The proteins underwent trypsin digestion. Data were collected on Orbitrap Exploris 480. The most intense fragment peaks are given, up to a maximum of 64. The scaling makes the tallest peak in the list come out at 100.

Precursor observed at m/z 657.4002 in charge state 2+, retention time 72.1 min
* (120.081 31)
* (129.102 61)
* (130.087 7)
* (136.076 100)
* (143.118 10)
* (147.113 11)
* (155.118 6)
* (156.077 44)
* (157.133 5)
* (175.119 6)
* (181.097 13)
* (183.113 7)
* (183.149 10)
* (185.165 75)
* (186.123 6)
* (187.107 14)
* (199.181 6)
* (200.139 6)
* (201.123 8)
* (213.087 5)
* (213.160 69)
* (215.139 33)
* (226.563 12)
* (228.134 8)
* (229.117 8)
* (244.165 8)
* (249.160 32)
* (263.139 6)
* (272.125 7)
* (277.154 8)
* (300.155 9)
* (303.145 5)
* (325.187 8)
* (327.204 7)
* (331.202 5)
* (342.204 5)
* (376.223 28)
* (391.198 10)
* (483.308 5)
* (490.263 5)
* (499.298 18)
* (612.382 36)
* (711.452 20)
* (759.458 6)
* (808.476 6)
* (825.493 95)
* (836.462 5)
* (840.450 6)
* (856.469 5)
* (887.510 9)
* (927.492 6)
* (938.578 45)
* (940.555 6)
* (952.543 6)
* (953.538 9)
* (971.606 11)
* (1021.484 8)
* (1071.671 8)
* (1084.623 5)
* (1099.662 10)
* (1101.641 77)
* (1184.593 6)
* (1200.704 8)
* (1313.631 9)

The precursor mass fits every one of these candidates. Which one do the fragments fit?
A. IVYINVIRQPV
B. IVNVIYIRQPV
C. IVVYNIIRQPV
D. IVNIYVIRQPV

Option A. b and y ions matched in the spectrum: 12 for A, 9 for B, 8 for C and 10 for D.

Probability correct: 0.99
Peak annotations:
immonium Y 136.08
a2 185.17
int. IN-CO 200.14
b2 213.16
y2 215.14
int. IN 228.13
int. YI-CO 249.16
int. VY 263.14
int. YI 277.15
y3-H2O 325.19
int. INV 327.20
b3 376.22
int. YIN 391.20
int. VYIN 490.26
y4 499.30
y5 612.38
y6 711.45
y7 825.49
y8 938.58
b8 971.61
a9 1071.67
y9-NH3 1084.62
b9 1099.66
y9 1101.64
y10 1200.70